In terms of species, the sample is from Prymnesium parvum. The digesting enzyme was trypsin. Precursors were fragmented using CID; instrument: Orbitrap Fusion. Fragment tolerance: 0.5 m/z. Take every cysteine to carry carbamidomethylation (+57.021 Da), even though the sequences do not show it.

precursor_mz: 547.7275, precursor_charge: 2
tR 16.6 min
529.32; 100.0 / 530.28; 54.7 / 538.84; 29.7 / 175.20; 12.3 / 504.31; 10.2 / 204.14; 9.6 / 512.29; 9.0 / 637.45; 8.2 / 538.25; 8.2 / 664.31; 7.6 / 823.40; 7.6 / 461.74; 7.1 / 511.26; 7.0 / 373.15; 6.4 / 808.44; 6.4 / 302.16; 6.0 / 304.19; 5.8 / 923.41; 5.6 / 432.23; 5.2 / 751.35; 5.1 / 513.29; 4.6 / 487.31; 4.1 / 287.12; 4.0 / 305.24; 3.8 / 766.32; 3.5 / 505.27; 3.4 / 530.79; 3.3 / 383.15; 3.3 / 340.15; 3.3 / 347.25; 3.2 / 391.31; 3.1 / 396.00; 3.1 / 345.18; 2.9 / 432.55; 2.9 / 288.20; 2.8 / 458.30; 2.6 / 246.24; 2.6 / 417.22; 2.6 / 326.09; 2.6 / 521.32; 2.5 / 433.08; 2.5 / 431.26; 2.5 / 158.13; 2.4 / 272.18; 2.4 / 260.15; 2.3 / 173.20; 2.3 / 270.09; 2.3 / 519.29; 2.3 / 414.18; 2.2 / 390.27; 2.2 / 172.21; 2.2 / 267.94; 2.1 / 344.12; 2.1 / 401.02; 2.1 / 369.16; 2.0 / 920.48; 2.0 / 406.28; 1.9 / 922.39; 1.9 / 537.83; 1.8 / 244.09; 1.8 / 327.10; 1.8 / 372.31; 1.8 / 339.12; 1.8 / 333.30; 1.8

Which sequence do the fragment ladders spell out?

The precursor ion (m/z 547.7275, charge 2+) has a neutral mass of 1093.440 Da.

y series, reading in from the C-terminus, initial value water plus a proton (19.018):
y1 175.20: +156.18 = R
y2 304.19: +128.99 = E
y3 417.22: +113.03 = L/I
y4 504.31: +87.09 = S
y5 664.31: +160.00 = C(+57.02)
y6 751.35: +87.04 = S
y7 808.44: +57.09 = G
y8 923.41: +114.97 = D
Last y ion to whole peptide (MH+): 171.04 = a gap that may be G + N (this step gives no order)

b series from the N-terminal end, starting value H+ (1.007):
b2 172.21: +171.20 = a gap that may be G + N (this step gives no order)
b4 344.12: +171.91 = a gap that may be A + T, or D + G (this step gives no order)
b5 431.26: +87.14 = S

That gives [171.20 Da]DGSCSLER; these steps do not settle the rest. Mass does not tell L from I, so L stands for either.

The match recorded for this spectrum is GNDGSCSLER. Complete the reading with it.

The gap of 171.20 is GN, calculated 171.064.
Peptide mass: 1093.446 Da (calculated).

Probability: 99%
Fragment annotation: 158.13 [y1-NH3], 172.21 [b2], 175.20 [y1], 270.09 [b3-NH3], 304.19 [y2], 326.09 [b4-H2O], 344.12 [b4], 414.18 [b5-NH3], 417.22 [y3], 431.26 [b5], 487.31 [y4-NH3], 504.31 [y4], 505.27 [y4 iso1], 538.84 [precursor-H2O++], 664.31 [y5], 751.35 [y6], 808.44 [y7], 923.41 [y8]